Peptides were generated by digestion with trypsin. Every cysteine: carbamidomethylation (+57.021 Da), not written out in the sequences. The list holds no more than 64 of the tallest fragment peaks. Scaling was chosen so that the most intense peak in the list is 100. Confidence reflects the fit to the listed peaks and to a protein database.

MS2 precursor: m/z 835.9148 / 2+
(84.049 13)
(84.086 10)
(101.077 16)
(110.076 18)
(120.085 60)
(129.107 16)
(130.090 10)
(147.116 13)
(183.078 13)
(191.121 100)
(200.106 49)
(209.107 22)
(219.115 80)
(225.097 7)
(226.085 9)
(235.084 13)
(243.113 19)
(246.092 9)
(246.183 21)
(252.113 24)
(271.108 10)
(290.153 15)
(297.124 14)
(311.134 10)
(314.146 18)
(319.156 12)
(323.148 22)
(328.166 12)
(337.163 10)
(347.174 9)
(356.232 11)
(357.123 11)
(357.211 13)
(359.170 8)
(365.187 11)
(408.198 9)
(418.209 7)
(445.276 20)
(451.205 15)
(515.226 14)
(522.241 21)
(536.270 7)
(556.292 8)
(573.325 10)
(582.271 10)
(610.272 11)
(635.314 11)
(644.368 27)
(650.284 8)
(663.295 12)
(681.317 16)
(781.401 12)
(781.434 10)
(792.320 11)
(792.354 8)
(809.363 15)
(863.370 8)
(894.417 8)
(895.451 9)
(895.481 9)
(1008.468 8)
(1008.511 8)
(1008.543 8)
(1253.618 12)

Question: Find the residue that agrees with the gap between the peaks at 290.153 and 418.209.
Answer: Peak-to-peak difference 128.056; matches glutamine (Q), residue mass 128.059.

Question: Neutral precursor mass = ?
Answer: Result 1669.815 Da; calc: (m/z − 1.00728) × 2.

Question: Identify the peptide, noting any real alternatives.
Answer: AFAQNMLNHAQVQAK
How sure: fairly high

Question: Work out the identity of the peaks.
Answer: 130.09: y1-NH3, 147.12: y1, 191.12: a2, 219.12: b2, 290.15: b3, 314.15: internal-AQN, 323.15: internal-NHA, 337.16: internal-HAQ, 347.17: internal-FAQ, 359.17: internal-NML, 418.21: b4, 445.28: y4, 451.21: internal-NHAQ, 515.23: b5-NH3, 556.29: y5-NH3, 573.33: y5, 644.37: y6, 663.30: b6, 781.43: y7, 895.48: y8, 1008.54: y9, 1253.62: y11

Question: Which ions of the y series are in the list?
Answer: y1, y4, y5, y6, y7, y8, y9 and y11.

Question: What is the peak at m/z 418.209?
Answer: m/z 418.209 is b4: the first 4 residues (AFAQ), charge 1+.